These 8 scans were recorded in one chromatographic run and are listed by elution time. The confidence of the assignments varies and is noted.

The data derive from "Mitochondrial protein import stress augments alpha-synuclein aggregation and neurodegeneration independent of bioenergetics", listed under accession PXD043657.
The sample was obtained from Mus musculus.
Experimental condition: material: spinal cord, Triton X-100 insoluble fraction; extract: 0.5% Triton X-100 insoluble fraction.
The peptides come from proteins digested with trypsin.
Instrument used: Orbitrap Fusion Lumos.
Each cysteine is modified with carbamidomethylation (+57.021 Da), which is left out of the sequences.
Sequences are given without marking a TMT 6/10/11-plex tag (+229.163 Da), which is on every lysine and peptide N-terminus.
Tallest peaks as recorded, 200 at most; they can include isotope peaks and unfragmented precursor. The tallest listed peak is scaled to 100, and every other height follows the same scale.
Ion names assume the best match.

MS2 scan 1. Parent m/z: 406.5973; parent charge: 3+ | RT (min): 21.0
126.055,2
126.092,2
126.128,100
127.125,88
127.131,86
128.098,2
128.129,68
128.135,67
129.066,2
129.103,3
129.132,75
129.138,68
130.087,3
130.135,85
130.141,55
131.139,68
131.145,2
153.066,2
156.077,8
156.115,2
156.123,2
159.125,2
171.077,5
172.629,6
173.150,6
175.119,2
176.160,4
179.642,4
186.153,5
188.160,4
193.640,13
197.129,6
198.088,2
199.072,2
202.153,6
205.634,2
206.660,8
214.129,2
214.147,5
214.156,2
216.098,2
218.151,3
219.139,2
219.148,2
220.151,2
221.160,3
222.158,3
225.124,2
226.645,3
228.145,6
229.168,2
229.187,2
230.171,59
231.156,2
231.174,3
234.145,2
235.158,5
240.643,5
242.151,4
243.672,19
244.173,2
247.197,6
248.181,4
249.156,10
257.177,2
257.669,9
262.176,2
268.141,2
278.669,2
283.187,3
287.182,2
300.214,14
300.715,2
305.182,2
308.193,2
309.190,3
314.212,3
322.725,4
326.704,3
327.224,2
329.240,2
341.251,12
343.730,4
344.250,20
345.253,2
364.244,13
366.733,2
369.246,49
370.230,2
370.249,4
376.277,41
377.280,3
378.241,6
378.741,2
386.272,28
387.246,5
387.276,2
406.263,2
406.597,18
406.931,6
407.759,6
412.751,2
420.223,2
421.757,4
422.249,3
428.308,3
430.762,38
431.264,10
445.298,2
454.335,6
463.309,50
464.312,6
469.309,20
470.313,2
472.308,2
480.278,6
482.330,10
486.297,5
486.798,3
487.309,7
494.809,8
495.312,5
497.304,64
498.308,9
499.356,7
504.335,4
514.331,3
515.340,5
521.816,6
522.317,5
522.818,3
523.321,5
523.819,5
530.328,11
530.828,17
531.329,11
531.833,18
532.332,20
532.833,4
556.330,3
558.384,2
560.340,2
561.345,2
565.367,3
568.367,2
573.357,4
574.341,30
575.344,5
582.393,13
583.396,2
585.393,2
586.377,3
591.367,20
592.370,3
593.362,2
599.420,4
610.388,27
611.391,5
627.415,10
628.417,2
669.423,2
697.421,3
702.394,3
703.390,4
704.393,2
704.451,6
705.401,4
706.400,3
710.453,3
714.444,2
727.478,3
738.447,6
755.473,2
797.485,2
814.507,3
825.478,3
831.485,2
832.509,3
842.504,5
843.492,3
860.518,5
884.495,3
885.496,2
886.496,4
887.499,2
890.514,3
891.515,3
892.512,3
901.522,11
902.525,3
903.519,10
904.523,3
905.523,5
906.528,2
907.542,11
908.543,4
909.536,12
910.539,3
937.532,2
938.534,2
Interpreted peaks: -
Rank 1: no reliable match

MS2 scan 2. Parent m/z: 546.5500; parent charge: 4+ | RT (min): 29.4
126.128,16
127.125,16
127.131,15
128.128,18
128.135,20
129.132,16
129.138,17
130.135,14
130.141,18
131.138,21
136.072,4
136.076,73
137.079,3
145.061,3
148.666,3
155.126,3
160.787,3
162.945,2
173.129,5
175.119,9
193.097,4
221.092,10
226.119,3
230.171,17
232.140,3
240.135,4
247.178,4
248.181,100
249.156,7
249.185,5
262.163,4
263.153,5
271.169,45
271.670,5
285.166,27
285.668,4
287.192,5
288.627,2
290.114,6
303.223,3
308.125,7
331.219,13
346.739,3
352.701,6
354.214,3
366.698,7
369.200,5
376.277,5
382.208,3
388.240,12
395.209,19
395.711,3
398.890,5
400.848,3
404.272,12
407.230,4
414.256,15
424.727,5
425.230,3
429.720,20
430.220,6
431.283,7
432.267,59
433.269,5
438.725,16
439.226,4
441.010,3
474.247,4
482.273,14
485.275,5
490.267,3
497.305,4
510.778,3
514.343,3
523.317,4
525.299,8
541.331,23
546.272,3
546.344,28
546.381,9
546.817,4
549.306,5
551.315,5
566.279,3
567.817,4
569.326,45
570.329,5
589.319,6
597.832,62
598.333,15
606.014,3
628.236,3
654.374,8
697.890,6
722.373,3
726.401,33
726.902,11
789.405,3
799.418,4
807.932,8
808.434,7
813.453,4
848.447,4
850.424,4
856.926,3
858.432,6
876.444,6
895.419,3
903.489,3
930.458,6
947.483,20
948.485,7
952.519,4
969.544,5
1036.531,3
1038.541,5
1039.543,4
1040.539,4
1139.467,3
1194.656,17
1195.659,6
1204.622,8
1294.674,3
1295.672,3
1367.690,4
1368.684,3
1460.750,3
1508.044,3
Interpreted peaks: -
Rank 1: no peptide assigned

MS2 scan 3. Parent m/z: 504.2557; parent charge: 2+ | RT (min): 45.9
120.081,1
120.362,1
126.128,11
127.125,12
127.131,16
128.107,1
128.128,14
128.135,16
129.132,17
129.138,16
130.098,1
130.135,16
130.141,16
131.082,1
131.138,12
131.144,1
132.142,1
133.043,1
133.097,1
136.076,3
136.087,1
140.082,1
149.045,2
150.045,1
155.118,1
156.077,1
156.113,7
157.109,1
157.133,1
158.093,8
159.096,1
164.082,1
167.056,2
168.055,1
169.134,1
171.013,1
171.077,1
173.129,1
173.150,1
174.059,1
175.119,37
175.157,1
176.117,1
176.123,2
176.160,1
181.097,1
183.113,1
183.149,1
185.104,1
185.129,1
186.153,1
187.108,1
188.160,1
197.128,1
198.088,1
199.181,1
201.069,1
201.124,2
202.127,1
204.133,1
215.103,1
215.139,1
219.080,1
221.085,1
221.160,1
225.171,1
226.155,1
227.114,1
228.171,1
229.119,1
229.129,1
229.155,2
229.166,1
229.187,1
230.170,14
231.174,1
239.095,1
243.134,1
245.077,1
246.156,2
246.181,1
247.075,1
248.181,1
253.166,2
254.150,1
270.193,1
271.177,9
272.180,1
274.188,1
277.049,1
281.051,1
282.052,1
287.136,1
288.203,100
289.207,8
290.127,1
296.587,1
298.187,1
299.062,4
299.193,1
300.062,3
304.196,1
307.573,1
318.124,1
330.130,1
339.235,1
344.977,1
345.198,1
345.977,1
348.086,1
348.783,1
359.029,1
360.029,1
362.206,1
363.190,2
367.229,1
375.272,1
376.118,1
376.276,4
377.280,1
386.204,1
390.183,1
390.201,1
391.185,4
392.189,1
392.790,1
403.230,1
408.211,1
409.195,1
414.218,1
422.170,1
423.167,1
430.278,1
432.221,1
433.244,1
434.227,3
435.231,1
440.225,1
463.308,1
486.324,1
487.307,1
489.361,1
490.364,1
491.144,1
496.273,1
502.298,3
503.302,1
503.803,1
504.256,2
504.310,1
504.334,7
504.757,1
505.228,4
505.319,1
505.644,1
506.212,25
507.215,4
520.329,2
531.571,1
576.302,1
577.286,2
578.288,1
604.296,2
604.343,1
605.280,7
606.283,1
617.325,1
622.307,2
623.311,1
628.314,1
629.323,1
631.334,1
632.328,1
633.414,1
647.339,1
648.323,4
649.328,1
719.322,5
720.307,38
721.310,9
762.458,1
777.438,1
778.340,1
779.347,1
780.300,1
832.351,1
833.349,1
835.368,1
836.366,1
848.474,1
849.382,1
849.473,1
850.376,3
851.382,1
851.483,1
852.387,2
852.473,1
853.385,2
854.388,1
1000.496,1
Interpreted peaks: -
Rank 1: no confident match

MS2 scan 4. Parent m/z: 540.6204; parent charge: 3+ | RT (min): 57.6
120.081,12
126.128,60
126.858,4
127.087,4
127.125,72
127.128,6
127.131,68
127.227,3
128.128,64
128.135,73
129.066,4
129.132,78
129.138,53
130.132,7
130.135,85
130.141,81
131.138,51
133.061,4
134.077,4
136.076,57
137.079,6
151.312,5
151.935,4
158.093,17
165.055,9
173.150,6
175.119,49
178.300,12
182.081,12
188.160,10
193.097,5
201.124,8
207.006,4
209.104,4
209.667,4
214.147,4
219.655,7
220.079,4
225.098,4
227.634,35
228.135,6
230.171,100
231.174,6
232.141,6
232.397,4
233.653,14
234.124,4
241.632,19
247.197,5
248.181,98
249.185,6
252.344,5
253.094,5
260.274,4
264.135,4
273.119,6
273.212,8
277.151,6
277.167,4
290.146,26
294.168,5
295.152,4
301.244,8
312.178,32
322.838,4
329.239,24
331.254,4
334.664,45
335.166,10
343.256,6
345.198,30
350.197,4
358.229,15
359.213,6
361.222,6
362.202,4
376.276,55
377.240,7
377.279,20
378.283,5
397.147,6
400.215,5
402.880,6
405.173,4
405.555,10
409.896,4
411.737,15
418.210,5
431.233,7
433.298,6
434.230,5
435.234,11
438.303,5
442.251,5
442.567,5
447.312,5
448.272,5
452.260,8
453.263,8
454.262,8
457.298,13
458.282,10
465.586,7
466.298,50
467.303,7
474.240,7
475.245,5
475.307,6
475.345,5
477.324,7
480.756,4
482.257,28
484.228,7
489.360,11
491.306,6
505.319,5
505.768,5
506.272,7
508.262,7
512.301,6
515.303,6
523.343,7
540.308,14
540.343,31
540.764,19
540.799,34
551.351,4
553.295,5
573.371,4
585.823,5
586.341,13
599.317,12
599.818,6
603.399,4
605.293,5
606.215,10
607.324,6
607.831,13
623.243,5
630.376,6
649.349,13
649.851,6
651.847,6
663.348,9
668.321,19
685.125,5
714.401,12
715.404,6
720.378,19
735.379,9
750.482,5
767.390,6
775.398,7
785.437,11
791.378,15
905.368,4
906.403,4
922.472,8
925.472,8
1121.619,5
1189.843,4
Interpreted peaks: -
Rank 1: no peptide assigned

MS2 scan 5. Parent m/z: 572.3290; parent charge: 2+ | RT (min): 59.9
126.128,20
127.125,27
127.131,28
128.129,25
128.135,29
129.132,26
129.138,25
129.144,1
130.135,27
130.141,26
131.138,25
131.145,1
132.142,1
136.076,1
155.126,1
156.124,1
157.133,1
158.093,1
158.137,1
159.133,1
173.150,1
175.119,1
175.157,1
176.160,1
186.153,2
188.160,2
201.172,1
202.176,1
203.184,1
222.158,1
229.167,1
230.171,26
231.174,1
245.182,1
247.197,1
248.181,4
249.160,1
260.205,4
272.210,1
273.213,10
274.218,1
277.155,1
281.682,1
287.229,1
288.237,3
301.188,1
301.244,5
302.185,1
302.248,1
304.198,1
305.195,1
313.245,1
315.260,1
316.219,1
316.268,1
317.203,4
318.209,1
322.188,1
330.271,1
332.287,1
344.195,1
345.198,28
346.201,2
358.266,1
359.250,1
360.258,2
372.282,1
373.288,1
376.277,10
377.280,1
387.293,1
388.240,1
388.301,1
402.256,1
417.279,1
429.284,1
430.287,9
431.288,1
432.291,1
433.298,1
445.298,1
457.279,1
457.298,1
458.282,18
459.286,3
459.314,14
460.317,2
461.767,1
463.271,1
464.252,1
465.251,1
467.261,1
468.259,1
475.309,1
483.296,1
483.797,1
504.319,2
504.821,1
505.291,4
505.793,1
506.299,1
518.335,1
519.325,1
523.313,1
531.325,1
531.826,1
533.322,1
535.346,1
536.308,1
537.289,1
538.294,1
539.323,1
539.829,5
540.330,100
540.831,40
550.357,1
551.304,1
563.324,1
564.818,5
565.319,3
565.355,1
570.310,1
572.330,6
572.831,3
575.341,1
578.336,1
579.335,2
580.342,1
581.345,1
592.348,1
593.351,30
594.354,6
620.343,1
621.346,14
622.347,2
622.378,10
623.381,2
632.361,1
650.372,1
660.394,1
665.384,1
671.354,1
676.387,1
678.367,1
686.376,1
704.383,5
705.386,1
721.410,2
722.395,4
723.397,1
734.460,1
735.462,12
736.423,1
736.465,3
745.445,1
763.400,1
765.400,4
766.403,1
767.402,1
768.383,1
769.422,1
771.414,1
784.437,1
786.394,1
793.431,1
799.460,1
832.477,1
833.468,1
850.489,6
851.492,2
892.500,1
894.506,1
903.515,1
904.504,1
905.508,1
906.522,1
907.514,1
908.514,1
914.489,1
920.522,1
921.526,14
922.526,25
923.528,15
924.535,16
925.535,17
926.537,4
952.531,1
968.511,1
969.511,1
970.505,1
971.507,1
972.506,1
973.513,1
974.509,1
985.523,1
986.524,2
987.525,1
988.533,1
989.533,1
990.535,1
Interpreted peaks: -
Rank 1: no peptide assigned

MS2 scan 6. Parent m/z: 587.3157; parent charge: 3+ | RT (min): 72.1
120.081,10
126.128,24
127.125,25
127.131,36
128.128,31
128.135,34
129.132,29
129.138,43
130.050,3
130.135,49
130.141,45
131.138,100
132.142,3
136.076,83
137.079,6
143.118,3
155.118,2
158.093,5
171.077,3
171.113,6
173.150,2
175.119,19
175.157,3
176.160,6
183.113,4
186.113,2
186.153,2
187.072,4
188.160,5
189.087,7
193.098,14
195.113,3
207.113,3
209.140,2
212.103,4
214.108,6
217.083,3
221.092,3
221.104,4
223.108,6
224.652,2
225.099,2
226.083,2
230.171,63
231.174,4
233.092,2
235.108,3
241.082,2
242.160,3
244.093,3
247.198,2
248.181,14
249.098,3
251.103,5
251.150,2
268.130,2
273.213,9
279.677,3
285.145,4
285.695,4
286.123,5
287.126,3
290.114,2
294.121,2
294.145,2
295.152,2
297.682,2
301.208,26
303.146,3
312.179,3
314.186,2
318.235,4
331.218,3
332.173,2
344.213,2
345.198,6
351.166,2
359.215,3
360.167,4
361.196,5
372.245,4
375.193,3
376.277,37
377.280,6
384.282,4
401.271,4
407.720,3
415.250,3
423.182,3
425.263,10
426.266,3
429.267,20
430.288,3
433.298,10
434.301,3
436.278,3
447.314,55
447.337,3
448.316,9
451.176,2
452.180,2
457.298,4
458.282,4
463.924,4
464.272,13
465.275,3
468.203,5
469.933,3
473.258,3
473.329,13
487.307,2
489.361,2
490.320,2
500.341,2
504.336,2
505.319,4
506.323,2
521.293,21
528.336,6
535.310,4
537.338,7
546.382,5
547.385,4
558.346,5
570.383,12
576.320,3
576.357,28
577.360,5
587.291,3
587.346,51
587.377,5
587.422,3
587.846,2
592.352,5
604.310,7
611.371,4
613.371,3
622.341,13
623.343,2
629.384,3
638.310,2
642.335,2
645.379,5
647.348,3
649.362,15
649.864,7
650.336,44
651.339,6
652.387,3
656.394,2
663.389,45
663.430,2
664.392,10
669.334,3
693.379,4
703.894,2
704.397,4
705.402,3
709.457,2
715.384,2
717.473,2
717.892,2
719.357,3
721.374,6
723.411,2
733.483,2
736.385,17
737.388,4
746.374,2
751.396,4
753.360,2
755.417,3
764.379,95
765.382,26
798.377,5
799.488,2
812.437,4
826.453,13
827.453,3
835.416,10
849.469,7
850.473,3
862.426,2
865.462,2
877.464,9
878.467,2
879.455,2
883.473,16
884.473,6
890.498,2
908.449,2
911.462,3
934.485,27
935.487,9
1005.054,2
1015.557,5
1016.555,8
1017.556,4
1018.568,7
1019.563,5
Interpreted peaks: -
Rank 1: not identified

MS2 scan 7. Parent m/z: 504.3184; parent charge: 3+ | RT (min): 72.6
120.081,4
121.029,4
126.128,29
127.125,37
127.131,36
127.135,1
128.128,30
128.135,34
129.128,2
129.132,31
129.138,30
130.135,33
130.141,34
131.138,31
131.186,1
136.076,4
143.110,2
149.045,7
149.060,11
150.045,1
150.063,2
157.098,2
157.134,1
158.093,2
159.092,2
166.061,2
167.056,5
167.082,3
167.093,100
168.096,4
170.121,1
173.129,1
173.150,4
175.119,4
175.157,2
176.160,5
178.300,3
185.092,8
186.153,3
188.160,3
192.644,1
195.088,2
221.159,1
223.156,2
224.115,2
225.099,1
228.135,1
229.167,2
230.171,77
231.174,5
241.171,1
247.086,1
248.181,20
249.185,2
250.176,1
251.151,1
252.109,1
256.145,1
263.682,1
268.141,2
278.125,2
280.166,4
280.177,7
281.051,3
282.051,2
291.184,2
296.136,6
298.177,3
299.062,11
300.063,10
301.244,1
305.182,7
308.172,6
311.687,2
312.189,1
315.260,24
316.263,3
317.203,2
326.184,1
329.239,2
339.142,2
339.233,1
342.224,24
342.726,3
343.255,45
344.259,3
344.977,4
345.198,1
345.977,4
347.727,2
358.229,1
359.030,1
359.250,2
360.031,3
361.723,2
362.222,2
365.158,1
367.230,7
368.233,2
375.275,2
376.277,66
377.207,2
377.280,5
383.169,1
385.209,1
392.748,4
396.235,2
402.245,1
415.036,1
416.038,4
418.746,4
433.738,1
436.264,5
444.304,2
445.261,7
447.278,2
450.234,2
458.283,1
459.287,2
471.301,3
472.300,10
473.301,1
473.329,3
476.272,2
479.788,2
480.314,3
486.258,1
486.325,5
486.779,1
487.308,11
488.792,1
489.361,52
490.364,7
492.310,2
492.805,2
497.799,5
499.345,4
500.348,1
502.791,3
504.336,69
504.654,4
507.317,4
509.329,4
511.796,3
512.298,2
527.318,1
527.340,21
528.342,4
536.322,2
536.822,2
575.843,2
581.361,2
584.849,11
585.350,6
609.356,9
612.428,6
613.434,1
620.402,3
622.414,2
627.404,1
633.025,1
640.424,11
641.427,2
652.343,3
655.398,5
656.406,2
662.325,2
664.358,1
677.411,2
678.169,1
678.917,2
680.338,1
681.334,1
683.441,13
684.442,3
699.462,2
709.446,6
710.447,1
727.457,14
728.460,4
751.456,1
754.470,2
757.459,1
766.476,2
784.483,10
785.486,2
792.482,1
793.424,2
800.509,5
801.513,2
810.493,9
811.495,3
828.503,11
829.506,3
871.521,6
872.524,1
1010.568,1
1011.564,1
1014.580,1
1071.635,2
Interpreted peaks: -
Rank 1: not identified

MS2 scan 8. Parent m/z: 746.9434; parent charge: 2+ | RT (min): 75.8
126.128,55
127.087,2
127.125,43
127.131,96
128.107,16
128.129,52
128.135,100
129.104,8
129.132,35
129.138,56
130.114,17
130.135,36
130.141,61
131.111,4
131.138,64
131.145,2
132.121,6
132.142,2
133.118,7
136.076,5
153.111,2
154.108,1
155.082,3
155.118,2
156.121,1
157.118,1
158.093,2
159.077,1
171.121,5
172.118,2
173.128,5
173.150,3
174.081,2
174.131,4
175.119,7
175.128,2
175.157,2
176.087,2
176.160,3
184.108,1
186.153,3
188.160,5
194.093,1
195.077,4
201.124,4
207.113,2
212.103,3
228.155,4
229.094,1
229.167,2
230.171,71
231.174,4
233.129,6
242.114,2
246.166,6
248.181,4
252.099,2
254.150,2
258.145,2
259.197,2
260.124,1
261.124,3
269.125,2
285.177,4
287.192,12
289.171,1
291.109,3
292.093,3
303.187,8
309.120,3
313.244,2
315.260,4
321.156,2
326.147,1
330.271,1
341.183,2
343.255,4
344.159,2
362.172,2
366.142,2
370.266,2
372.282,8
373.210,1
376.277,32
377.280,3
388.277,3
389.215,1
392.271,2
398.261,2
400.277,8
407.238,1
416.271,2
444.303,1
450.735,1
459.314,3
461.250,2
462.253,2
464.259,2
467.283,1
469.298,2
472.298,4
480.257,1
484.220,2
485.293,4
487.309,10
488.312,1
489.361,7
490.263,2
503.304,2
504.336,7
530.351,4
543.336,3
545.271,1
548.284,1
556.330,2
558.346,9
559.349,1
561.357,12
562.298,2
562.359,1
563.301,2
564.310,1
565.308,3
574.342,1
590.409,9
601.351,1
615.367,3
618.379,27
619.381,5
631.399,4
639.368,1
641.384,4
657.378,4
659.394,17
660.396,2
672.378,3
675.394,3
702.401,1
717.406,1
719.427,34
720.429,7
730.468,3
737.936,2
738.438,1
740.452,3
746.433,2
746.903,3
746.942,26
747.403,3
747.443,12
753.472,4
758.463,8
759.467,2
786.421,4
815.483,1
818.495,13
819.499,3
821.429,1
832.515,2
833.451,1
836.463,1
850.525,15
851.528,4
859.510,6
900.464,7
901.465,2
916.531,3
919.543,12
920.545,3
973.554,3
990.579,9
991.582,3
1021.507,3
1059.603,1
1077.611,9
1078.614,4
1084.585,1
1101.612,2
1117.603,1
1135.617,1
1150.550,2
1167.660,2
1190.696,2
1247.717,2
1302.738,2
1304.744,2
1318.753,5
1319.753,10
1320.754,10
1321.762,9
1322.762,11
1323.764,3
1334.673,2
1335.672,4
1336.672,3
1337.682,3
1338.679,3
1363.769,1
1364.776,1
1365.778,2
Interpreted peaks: -
Rank 1: no peptide assigned
Some peaks fit a peptide that may have been co-isolated: LEAENNLAAYR [z=2] - y1 175.119, b2 472.298, y4 480.257, b3 543.336, b4 672.378, b5 786.421, y7 821.429, b6 900.464, y9 1021.507, b8 1084.585, y10 1150.550